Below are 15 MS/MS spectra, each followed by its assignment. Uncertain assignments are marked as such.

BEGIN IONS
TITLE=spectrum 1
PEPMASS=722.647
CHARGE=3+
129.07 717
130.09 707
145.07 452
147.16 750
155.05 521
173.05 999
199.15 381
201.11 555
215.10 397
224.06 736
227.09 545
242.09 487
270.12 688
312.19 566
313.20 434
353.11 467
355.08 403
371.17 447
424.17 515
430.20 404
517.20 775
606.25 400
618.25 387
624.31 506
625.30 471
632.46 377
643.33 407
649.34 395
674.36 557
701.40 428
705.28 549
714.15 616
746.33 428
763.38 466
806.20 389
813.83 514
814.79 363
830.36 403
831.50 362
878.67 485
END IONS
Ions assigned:
  129.07 y1-H2O
  145.07 a2
  147.16 y1
  173.05 b2
  242.09 b3-H3PO4
  312.19 a3
  430.20 y4
  517.20 y5
  606.25 y11++
  649.34 y12++
  701.40 y7
  714.15 y13++
  763.38 y14++
  813.83 y15++
  830.36 y8
  878.67 y16++
Best match: ATS[Phospho]AETVESENHEALSGPEK
Est. probability: 75%
Alternative assignments: AT[Phospho]SAETVESENHEALSGPEK - 20%

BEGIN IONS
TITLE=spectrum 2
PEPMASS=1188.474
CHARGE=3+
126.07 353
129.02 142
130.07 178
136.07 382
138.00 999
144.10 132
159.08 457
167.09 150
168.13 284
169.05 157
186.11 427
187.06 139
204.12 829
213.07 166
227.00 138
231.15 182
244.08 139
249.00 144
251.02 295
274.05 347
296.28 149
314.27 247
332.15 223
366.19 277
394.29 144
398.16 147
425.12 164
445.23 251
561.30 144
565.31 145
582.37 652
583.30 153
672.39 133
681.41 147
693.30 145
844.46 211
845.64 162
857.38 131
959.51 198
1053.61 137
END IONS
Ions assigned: none
Best match: none found

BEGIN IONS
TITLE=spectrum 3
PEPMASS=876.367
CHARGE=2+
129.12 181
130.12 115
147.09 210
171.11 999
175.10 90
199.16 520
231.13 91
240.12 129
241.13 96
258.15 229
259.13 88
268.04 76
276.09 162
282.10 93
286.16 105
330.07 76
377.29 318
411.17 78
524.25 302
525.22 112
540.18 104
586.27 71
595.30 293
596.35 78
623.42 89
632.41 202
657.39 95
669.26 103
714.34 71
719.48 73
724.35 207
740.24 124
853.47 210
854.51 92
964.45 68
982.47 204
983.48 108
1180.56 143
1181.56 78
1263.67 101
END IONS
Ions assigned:
  129.12 y1-H2O
  147.09 y1
  171.11 a2
  199.16 b2
  258.15 a3 or y2-H2O
  268.04 b3-H2O
  276.09 y2
  286.16 b3
  377.29 y3
  524.25 y4
  525.22 y4 iso1
  595.30 y5
  596.35 y5 iso1
  724.35 y6
  853.47 y7
  854.51 y7 iso1
  964.45 y8-H2O
  982.47 y8
  983.48 y8 iso1
  1180.56 y10-H3PO4
  1181.56 y10-H3PO4 iso1
Best match: VVSSTS[Phospho]EEEEAFTEK
Est. probability: 60%
Alternative assignments: VVSS[Phospho]TSEEEEAFTEK - 20%; VVSST[Phospho]SEEEEAFTEK - 15%

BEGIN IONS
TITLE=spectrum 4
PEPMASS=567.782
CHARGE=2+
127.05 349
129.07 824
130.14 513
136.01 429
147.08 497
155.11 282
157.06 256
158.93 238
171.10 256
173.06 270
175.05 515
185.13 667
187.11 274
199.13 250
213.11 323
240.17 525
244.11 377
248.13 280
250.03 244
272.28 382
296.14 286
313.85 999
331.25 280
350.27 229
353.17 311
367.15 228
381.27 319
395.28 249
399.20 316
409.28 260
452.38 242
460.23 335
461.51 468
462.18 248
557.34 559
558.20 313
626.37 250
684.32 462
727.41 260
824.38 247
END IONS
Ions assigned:
  157.06 y1-H2O
  175.05 y1
  185.13 a2
  213.11 b2
  272.28 y2
  313.85 y6-H3PO4++
  460.23 y4
  462.18 y8++
  557.34 y5
  626.37 y6-H3PO4
  727.41 y7-H3PO4
  824.38 y8-H3PO4
Best match: VLPTS[Phospho]PTSPR
Est. probability: 95%

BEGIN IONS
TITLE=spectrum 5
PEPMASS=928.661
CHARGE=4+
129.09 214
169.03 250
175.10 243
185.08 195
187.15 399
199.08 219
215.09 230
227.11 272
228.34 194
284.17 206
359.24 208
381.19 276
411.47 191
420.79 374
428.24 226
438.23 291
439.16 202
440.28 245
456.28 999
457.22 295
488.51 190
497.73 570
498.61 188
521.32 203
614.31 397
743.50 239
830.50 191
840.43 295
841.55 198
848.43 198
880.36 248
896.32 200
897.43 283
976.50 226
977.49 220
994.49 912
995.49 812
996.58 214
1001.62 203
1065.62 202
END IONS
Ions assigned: none
Best match: unidentified

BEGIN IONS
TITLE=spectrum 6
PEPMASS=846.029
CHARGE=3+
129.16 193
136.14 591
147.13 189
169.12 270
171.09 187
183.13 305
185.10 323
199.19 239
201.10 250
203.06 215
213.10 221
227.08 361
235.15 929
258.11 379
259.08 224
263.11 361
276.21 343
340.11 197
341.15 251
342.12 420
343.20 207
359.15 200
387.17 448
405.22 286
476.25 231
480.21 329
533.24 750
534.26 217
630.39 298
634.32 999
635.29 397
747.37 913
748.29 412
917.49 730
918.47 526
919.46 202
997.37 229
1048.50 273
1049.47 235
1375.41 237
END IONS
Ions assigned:
  129.16 y1-H2O
  136.14 Imm-Y
  147.13 y1
  203.06 y3++
  235.15 a2
  258.11 y2-H2O
  263.11 b2
  276.21 y2
  387.17 y3-H2O
  405.22 y3
  476.25 y4
  533.24 y5
  534.26 y5 iso1
  634.32 y6
  635.29 y6 iso1
  747.37 y7
  748.29 y7 iso1
  917.49 y9
  918.47 y9 iso1
  1048.50 y10
  1375.41 b12
Best match: YVEDTDGSS[Phospho]PEDLMAVLTGAEEK
Est. probability: 70%
Alternative assignments: YVEDTDGS[Phospho]SPEDLMAVLTGAEEK - 20%; YVEDT[Phospho]DGSSPEDLMAVLTGAEEK - 10%

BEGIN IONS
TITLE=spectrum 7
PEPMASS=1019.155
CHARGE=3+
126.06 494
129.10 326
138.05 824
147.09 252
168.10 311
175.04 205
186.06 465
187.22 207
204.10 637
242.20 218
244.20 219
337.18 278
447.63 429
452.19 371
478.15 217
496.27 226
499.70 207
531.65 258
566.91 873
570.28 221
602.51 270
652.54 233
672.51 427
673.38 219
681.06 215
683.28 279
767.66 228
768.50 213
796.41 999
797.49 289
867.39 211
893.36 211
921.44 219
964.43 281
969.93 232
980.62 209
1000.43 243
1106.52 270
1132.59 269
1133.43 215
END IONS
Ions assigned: none
Best match: none found

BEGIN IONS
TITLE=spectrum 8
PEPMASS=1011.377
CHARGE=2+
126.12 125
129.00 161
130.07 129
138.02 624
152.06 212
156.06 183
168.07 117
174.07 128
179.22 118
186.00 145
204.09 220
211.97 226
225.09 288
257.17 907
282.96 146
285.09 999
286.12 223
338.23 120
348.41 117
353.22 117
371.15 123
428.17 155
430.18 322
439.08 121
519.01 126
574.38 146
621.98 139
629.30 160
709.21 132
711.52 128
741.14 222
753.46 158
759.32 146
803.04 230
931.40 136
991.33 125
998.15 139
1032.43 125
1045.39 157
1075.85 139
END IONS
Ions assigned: none
Best match: not identified

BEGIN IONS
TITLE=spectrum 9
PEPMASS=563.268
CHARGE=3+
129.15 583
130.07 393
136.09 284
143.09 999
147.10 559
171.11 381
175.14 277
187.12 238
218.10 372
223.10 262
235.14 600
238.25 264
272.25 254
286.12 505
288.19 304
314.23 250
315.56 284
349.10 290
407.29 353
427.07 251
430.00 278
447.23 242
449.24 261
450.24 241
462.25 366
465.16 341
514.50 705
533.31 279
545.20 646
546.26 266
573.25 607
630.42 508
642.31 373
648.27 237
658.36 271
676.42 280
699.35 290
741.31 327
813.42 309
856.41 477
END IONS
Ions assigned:
  129.15 y1-H2O
  147.10 y1
  175.14 y3++
  218.10 y2
  235.14 b2
  314.23 b3-H2O
  349.10 y3
  407.29 y8-H3PO4++
  447.23 y8-H2O++
  462.25 y4
  533.31 y5
  545.20 b6-H2O
  546.26 b6-H2O iso1
  630.42 y6
  658.36 b7-H2O
  676.42 b7
  699.35 y7-H3PO4
Best match: HPPGSSITNS[Phospho]PALMAK
Est. probability: 90%
Alternative assignments: HPPGSSIT[Phospho]NSPALMAK - 5%

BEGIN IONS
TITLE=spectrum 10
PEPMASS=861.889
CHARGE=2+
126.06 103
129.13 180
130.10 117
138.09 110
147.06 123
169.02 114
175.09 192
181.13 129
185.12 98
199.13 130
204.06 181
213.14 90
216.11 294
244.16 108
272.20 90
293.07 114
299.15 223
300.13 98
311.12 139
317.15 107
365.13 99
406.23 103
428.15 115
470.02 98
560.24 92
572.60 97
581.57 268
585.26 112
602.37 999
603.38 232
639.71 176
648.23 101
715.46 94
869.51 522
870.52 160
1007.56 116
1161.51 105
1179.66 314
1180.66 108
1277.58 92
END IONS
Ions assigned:
  175.09 y1
  199.13 b2-NH3
  216.11 b2
  244.16 y2-H2O
  299.15 b3-H2O
  317.15 b3
  428.15 b4-H2O
  470.02 y10-H3PO4++
  585.26 y6-NH3
  602.37 y6
  603.38 y6 iso1
  715.46 y7
  869.51 y9
  870.52 y9 iso1
  1179.66 y13-H3PO4
  1277.58 y13
Best match: SQTEPGSS[Phospho]PGIPSGVSR
Est. probability: 90%
Alternative assignments: SQTEPGS[Phospho]SPGIPSGVSR - 10%

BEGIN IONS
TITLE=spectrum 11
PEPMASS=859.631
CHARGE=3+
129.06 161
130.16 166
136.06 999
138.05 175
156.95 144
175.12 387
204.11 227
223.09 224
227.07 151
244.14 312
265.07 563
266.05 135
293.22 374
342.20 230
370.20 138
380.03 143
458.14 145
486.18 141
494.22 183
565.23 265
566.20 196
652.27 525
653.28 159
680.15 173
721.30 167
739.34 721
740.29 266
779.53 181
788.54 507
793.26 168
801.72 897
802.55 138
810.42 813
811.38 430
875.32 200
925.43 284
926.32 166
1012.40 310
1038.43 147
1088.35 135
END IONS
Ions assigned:
  136.06 Imm-Y
  175.12 y1
  265.07 a2
  293.22 b2
  370.20 y7++
  380.03 b3
  494.22 y4
  565.23 y5
  652.27 y6
  653.28 y6 iso1
  721.30 y7-H2O
  739.34 y7
  740.29 y7 iso1
  793.26 y8-NH3
  810.42 y8
  811.38 y8 iso1
  875.32 b15-H2O++ or y17-H3PO4++
  925.43 y9
  926.32 y9 iso1
  1012.40 y10
  1088.35 b21-H3PO4++
Best match: YESYGMHS[Phospho]DDDANSDASSACSER
Est. probability: 60%
Alternative assignments: YESY[Phospho]GMHSDDDANSDASSACSER - 15%; YES[Phospho]YGMHSDDDANSDASSACSER - 15%; YESYGMHSDDDANS[Phospho]DASSACSER - 5%

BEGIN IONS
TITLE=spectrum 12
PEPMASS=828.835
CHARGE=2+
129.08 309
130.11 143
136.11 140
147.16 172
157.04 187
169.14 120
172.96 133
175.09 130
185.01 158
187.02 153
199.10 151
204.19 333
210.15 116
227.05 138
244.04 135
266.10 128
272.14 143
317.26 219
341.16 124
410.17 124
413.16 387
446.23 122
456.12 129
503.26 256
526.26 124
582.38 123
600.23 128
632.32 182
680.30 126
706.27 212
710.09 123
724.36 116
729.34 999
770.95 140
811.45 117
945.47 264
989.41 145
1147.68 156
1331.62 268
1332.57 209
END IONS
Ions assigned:
  129.08 y1-H2O
  147.16 y1
  204.19 y2
  317.26 y3
  446.23 y4
  503.26 y5
  632.32 y6
  710.09 y14++
  729.34 y7
  945.47 y9
  1147.68 y11
Best match: GT[Phospho]PSSSDSEPEGELGK
Est. probability: 75%
Alternative assignments: GTPS[Phospho]SSDSEPEGELGK - 15%; GTPSS[Phospho]SDSEPEGELGK - 10%

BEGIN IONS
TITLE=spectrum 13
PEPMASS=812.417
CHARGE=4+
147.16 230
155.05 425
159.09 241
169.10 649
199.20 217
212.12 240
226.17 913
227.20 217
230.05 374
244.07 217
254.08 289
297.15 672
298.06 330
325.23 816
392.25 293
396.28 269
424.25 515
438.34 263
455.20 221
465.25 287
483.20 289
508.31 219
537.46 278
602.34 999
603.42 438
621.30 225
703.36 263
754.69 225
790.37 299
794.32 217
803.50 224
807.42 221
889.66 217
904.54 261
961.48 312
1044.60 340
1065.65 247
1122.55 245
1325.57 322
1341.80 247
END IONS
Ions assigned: none
Best match: no reliable match

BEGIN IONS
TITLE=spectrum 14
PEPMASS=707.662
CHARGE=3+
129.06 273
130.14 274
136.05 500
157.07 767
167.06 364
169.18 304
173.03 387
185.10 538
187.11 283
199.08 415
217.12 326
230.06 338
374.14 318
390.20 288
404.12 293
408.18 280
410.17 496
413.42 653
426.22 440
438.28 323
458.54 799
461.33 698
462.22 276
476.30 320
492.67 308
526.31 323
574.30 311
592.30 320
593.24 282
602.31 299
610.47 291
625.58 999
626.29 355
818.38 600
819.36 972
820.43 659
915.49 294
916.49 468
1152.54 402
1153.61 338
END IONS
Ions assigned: none
Best match: unassigned

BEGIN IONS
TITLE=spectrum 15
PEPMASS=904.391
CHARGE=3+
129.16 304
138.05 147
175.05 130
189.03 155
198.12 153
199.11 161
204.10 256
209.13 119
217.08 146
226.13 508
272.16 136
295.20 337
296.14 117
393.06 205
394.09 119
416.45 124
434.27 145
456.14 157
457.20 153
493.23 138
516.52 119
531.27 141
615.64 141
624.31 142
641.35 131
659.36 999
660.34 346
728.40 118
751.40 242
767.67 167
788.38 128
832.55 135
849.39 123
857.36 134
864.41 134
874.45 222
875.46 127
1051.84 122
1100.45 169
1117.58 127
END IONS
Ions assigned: none
Best match: not identified

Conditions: This sample is of Mus musculus origin. Source instrument: Orbitrap Fusion Lumos. Fragment m/z values are accurate only to about 0.5.